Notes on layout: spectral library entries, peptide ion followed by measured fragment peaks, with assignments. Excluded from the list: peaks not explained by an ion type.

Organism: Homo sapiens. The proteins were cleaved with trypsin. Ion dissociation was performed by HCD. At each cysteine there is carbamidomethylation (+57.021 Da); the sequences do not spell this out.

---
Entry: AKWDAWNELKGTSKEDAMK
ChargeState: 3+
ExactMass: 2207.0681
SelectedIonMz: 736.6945
mz: [966.454,1004.973,200.139,159.091,1094.551,854.419,373.148,911.929,349.189,948.446,278.152,464.219,244.092,302.113,386.217,996.459,808.381,818.900,1207.626,1450.726,909.434,183.113,593.260,725.864,995.971,1336.684,930.455,713.017]
h: [100,82,71,64,53,43,43,41,35,31,29,28,25,24,23,21,20,20,19,19,19,14,14,14,13,13,11,11]
annotation: ["y9","y17++","b2","immonium W","y10","y15++","internal-WDA","y16++","y3","y9-H2O","y2","y4","internal-NE","internal-WD","b3","y17-NH3++","y7","y14++","y11","y13","y8","b2-NH3","y5","y13++","y17-H2O++","y12","b16++","y18+++"]
Confidence: 99%

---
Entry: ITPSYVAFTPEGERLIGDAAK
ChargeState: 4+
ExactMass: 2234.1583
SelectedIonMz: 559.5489
mz: [120.081,628.336,129.102,147.113,136.076,187.144,157.097,215.139,130.087,419.228,201.124,289.187,678.858,330.145,787.911,752.393,185.092,515.288,348.155,579.811,218.150,199.108,167.082]
h: [100,90,89,60,55,42,34,33,32,32,25,21,19,18,18,17,17,17,17,15,14,12,11]
annotation: ["immonium F","y12++","y1-H2O","y1","immonium Y","a2","internal-PS-CO","b2","y1-NH3","y12+++","y2-NH3","y3","y13++","internal-PSY-H2O","y15++","y14++","internal-PS","y10++","internal-PSY","y11++","y2","internal-TP","internal-PS-H2O"]
Confidence: 99%

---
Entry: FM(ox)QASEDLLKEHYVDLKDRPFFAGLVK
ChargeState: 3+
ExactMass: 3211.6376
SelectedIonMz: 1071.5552
mz: [295.111,1050.218,1360.225,129.102,147.113,120.081,423.169,1081.582,1390.826,231.113,359.171,1505.850,1034.613,130.086,1604.919,1451.265,246.182,695.912,953.017,1194.678,1138.133,1395.752,1387.231,1149.645,494.205,332.108,1252.196,1017.546]
h: [100,70,68,64,50,47,44,43,43,43,41,40,39,39,39,38,37,37,36,34,33,33,29,28,27,24,24,23]
annotation: ["b2","precursor-CH4SO+++","y23++","y1-H2O","y1","immonium F","b3","y18++","y12","b2-CH4SO","b3-CH4SO","y13","y9","y1-NH3","y14","y25-NH3++","y2","y12++","y16++","y20++","y19++","y24++","y24-NH3++","y10","b4","internal-SED","y21++","y17++"]
Confidence: 99%

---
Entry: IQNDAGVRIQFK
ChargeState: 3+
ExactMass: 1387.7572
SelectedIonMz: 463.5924
mz: [629.830,574.313,147.112,129.102,459.778,120.081,638.341,130.086,629.336,242.149,294.180,847.515,517.292,230.077,225.123,918.549,424.263,101.071,565.800,854.447,691.427]
h: [100,64,58,56,47,42,33,31,27,27,23,20,16,16,16,15,14,13,10,10,8]
annotation: ["y11-NH3++","y10++","y1","y1-H2O","y8++","immonium F","y11++","y1-NH3","y11-H2O++","b2","y2","y7","y9++","internal-ND","b2-NH3","y8","y7++","immonium Q","y10-NH3++","b8","y5"]
Confidence: 99%